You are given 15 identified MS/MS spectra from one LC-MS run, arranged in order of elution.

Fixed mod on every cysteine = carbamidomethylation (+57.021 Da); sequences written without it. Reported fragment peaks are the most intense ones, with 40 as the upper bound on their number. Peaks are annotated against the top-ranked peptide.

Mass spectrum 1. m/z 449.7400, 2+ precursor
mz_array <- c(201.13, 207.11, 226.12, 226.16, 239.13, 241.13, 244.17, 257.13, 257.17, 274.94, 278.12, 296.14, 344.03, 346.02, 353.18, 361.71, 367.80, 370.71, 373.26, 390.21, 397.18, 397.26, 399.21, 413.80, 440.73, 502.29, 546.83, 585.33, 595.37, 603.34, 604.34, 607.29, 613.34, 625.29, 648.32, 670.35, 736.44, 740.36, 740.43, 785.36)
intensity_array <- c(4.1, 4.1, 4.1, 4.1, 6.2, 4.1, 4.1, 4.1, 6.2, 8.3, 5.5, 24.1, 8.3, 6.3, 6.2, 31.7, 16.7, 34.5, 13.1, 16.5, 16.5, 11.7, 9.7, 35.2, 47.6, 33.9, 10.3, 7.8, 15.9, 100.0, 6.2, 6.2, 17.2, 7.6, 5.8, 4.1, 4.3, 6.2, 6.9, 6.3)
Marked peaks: 373.26 = y3, 502.29 = y4, 603.34 = y5, 370.71 = y6 2+, 399.21 = y7 2+, 296.14 = b3, 397.18 = b4, 625.29 = b6, 585.33 = y5-H2O, 361.71 = y6-H2O 2+, 390.21 = y7-H2O 2+, 278.12 = b3-H2O, 607.29 = b6-H2O, 440.73 = parent-H2O 2+
Interpretation: TGHTEVVR (confident, 99%)
Formula: C37H63N13O13

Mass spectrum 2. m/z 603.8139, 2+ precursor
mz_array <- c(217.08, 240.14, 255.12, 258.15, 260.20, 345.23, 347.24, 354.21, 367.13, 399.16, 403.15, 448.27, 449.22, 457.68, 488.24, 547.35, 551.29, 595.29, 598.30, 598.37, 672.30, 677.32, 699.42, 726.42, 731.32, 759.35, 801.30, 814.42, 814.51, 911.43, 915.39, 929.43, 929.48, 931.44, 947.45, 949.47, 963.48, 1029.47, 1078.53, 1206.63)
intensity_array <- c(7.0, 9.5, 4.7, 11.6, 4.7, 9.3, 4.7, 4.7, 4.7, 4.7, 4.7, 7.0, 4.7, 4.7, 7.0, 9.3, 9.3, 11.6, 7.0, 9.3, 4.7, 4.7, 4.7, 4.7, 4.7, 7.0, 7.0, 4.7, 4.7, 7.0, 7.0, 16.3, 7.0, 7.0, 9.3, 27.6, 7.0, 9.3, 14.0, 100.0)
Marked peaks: 260.20 = y2, 448.27 = y4, 547.35 = y5, 949.47 = y9, 1078.53 = y10, 488.24 = b4, 759.35 = b7, 947.45 = b9, 240.14 = b2-H2O, 929.43 = b9-H2O, 1206.63 = parent, 403.15 = TEGD internal
Interpretation: KETEGDVTSIK (confident, 99%)
Formula: C50H87N13O21

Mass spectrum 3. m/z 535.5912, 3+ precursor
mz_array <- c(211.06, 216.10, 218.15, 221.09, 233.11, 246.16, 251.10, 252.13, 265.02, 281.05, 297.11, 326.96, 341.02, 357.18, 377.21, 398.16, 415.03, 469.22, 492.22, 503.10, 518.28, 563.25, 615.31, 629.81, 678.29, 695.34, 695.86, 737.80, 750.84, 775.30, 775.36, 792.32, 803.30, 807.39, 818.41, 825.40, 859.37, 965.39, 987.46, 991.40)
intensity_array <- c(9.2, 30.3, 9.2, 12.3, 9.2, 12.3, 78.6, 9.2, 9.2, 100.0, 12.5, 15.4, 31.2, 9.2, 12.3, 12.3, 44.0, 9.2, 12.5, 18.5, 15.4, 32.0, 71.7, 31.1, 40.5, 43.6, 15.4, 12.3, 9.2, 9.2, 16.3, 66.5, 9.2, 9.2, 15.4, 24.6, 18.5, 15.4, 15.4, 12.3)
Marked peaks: 218.15 = y2, 615.31 = y6, 859.37 = y8, 987.46 = y9, 629.81 = y12 2+, 695.34 = y13 2+, 216.10 = b2, 750.84 = y14-NH3 2+
Interpretation: SQMGTLKEDPGNEAK (probable, 90%)
Formula: C65H109N19O26S

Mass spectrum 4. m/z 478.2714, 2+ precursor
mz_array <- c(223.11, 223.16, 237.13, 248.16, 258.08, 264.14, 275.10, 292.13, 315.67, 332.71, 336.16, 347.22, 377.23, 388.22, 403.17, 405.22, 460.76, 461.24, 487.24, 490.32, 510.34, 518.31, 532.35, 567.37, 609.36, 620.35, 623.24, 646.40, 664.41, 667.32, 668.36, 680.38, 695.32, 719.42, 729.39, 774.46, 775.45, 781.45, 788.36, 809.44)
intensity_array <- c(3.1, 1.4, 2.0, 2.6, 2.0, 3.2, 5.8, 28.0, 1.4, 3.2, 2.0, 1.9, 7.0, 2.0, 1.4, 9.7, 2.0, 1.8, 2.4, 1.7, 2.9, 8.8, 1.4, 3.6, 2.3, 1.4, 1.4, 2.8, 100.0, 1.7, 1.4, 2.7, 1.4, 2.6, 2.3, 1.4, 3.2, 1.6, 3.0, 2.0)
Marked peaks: 510.34 = y4, 567.37 = y5, 664.41 = y6, 332.71 = y6 2+, 292.13 = b2, 809.44 = b7, 405.22 = b7 2+, 775.45 = y7-NH3, 275.10 = b2-NH3, 264.14 = a2, 518.31 = PGHLL internal
Interpretation: YQPGHLLK (probable, 90%)
Formula: C45H70N12O11

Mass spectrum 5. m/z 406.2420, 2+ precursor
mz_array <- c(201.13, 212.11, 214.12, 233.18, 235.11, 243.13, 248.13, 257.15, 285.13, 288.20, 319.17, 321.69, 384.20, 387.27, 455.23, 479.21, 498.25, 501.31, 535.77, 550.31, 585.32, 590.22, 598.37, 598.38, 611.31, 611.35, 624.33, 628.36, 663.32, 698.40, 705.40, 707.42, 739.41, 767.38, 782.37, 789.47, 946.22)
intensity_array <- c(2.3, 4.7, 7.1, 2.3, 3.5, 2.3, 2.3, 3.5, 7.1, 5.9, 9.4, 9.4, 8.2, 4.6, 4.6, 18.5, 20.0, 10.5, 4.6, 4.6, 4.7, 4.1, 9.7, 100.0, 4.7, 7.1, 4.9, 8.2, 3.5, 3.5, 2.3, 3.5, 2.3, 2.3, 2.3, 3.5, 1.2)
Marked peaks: 288.20 = y2, 387.27 = y3, 501.31 = y4, 598.37 = y5, 214.12 = b2
Interpretation: NVPNVLR (probable, 90%)
Formula: C35H62N12O10

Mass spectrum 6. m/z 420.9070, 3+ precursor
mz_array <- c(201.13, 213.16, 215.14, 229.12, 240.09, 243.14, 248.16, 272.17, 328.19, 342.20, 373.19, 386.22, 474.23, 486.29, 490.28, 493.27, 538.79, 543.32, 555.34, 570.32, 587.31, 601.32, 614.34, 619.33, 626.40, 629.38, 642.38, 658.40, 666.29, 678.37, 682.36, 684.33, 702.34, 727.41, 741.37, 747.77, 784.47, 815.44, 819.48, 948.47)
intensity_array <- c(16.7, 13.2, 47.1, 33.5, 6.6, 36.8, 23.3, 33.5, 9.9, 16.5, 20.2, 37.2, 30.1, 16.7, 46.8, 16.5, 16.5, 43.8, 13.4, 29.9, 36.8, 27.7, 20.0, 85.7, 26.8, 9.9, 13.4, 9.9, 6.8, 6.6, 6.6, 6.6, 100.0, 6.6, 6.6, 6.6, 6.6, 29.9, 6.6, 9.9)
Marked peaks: 248.16 = y2, 490.28 = y4, 619.33 = y5, 948.47 = y8, 538.79 = y9 2+, 543.32 = b5, 642.38 = b6, 386.22 = b7 2+, 601.32 = y5-H2O
Interpretation: ALKETVEELTK (confident, 99%)
Formula: C55H97N13O20

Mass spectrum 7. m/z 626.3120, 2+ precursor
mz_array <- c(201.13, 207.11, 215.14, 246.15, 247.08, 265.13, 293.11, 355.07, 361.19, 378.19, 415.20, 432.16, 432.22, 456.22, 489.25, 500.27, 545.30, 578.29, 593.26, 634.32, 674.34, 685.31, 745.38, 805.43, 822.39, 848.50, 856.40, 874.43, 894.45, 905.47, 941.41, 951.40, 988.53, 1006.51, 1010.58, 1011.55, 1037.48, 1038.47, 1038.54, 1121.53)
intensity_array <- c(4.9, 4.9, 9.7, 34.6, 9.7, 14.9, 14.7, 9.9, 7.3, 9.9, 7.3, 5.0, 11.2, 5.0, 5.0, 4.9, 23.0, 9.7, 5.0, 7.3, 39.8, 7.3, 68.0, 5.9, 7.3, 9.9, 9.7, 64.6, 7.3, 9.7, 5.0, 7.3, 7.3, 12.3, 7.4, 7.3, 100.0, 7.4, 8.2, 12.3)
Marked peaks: 246.15 = y2, 361.19 = y3, 432.22 = y4, 545.30 = y5, 674.34 = y6, 745.38 = y7, 874.43 = y8, 1037.48 = y9, 215.14 = b2, 578.29 = b5, 856.40 = y8-H2O, 293.11 = YE internal
Interpretation: TLYEAELADAR (confident, 99%)
Formula: C54H86N14O20

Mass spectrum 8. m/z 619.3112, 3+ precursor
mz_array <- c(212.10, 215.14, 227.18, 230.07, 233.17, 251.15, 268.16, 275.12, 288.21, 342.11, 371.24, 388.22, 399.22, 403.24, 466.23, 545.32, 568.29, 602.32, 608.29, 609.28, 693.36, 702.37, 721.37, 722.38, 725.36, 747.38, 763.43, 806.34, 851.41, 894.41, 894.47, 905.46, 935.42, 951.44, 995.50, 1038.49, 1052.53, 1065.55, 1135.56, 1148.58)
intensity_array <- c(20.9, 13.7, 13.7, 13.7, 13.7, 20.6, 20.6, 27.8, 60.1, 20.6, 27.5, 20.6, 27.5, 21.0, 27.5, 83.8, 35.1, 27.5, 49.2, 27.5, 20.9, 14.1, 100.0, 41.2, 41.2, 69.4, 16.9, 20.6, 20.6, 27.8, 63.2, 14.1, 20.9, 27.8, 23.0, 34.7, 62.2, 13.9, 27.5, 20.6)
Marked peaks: 545.32 = y5, 1038.49 = y9, 1135.56 = y10, 568.29 = y10 2+, 275.12 = b2, 388.22 = b3, 608.29 = b5, 721.37 = b6, 905.46 = b8, 851.41 = y15-NH3 2+
Interpretation: HHIYGLPSNEYPGLMK (probable, 90%)
Formula: C85H126N22O23S

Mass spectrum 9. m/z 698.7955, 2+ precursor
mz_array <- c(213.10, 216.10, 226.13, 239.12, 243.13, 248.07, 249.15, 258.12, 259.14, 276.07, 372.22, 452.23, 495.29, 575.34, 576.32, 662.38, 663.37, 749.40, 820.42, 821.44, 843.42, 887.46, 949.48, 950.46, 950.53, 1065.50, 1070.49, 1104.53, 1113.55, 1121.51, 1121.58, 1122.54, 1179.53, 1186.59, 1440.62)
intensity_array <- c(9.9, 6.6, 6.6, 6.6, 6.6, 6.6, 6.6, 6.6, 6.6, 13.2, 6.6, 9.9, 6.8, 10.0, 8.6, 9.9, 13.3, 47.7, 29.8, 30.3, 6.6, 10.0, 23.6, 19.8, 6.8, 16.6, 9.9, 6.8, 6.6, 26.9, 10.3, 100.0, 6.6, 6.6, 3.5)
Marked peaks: 575.34 = y4, 749.40 = y6, 820.42 = y7, 949.48 = y8, 1121.51 = y10, 259.14 = y2-NH3, 372.22 = y3-NH3, 248.07 = a2
Interpretation: DCGDEASSWLTR (probable, 90%)
Formula: C56H85N17O23S

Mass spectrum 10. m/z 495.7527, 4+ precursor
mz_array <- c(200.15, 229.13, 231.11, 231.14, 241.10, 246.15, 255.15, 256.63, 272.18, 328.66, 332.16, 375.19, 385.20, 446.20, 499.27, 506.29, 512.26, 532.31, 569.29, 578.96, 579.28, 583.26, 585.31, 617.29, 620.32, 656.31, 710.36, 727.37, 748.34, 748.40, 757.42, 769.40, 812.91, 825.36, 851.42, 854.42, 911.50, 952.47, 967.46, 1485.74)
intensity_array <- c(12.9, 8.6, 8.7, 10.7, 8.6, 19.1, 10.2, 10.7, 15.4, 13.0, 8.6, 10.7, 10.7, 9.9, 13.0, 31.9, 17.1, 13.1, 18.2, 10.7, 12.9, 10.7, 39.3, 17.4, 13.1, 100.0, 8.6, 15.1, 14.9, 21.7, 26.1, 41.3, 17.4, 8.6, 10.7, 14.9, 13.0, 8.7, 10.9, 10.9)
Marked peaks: 246.15 = y2, 512.26 = y4, 256.63 = y4 2+, 569.29 = y5, 656.31 = y6, 328.66 = y6 2+, 769.40 = y7, 385.20 = y7 2+, 748.40 = y14 2+, 499.27 = y14 3+, 812.91 = y15 2+, 578.96 = b16 3+, 229.13 = y2-NH3
Interpretation: LNQEADRIEAALSGHEAR (probable, 90%)
Formula: C81H134N28O30

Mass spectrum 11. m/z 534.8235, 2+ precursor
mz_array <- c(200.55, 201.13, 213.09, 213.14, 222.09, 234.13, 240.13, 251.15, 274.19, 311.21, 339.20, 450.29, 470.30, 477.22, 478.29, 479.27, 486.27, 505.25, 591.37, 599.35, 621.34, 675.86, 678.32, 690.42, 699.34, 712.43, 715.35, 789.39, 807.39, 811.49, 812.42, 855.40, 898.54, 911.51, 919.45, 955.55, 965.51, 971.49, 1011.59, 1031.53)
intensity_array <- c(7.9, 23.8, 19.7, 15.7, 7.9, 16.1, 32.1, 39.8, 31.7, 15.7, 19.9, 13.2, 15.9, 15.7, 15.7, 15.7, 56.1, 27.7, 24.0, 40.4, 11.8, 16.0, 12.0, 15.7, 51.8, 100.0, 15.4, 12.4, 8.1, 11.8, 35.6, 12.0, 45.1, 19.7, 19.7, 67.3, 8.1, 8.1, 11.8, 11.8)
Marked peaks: 274.19 = y2, 486.27 = y4, 599.35 = y5, 712.43 = y6, 811.49 = y7, 898.54 = y8, 955.55 = y9, 478.29 = y9 2+, 470.30 = b5, 240.13 = b3-H2O, 339.20 = b4-H2O
Interpretation: IGSVIIPDVR (confident, 99%)
Formula: C48H85N13O14

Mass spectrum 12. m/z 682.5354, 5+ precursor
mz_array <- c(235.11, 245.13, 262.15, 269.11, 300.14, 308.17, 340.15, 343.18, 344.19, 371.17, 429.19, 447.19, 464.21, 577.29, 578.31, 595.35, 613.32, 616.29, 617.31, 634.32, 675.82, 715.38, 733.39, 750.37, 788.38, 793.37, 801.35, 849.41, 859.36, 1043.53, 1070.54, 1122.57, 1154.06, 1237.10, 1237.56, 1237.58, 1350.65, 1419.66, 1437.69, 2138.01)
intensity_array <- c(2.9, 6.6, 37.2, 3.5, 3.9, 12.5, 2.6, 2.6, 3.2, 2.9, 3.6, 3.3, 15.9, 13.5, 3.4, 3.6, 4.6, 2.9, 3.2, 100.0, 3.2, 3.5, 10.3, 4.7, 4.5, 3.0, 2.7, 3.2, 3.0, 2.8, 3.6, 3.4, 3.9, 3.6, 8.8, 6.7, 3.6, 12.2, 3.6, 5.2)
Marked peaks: 262.15 = y2, 464.21 = y4, 577.29 = y5, 634.32 = y6, 733.39 = y7, 308.17 = b3, 613.32 = b6, 750.37 = b7, 1237.56 = b11, 1350.65 = b12, 675.82 = b12 2+, 1437.69 = b13, 849.41 = b15 2+, 2138.01 = b19, 245.13 = y2-NH3, 447.19 = y4-NH3, 715.38 = y7-H2O, 1419.66 = b13-H2O, 1237.10 = b23-NH3 2+, 300.14 = MPA internal, 371.17 = PSW internal
Interpretation: GHLASFHTQEELSFITAHMPAPSWVGLSDSR (probable, 90%)
Formula: C152H226N42O46S

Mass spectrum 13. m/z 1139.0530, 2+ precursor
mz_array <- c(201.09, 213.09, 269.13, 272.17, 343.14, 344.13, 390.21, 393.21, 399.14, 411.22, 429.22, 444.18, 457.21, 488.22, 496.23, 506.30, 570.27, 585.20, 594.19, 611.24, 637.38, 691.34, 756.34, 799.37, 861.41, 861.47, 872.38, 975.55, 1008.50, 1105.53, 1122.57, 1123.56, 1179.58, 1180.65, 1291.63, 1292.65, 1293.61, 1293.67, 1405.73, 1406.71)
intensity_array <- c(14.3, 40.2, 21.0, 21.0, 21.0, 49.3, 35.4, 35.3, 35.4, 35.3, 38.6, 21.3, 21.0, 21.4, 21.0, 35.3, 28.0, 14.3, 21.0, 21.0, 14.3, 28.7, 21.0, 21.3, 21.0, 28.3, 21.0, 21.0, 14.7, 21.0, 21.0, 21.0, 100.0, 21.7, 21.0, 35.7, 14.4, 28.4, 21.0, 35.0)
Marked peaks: 390.21 = y3, 691.34 = y6, 1008.50 = y9, 1122.57 = y10, 1179.58 = y11, 1292.65 = y12, 1405.73 = y13, 1105.53 = y10-NH3, 344.13 = PDM internal, 457.21 = PDML internal
Interpretation: WNDPDMLIIGNFGLSVDQSR (probable, 90%)
Formula: C100H153N27O32S

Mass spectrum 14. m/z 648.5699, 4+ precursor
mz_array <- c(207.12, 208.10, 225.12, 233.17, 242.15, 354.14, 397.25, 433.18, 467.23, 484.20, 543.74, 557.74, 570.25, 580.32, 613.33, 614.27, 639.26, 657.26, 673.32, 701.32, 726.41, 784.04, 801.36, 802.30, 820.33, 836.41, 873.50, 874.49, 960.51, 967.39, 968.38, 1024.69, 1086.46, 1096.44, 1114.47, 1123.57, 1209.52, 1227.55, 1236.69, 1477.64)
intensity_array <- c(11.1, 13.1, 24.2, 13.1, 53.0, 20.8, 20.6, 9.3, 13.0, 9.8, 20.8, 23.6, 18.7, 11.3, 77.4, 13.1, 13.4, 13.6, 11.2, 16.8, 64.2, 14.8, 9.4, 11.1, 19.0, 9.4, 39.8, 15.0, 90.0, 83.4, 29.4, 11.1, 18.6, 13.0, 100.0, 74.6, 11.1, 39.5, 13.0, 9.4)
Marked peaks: 397.25 = y3, 613.33 = y5, 726.41 = y6, 960.51 = y8, 1123.57 = y9, 784.04 = y19 3+, 242.15 = b2, 225.12 = b2-NH3, 354.14 = TDH internal, 657.26 = PGYDHS internal
Interpretation: LQPGYDHSYFFIYSFITDHIK (probable, 90%)
Formula: C126H171N27O33

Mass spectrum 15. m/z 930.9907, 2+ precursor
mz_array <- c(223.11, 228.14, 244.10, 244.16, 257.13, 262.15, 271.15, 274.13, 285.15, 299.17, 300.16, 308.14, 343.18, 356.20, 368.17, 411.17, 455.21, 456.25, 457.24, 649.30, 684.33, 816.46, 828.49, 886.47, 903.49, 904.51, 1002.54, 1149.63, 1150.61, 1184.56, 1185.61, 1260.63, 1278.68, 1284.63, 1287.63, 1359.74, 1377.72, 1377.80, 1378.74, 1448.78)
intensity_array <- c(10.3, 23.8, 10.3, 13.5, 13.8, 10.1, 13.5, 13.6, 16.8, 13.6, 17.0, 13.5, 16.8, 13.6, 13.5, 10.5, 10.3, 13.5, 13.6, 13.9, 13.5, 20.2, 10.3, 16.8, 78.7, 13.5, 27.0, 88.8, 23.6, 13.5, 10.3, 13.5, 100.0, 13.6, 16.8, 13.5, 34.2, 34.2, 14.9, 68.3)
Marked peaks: 816.46 = y7, 903.49 = y8, 1002.54 = y9, 1149.63 = y10, 1278.68 = y11, 1377.72 = y12, 1448.78 = y13, 285.15 = b3, 886.47 = y8-NH3, 1359.74 = y12-H2O, 299.17 = LGQ internal
Interpretation: NLGQAVEFVSSEVLNVR (confident, 99%)
Formula: C81H133N23O27

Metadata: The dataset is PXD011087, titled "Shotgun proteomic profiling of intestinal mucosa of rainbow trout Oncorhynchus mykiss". The sample was obtained from Oncorhynchus mykiss. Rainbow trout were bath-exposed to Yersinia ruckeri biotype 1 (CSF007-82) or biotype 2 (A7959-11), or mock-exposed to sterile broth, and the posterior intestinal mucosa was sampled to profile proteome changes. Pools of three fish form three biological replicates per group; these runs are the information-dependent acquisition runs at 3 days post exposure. Experimental condition: material: posterior intestinal mucosa; treatment: Yersinia ruckeri biotype 1 (CSF007-82) bath exposure; time: 3 days post exposure; extract: FASP tryptic digest. The protease here was trypsin. The measurements were made on TripleTOF 5600.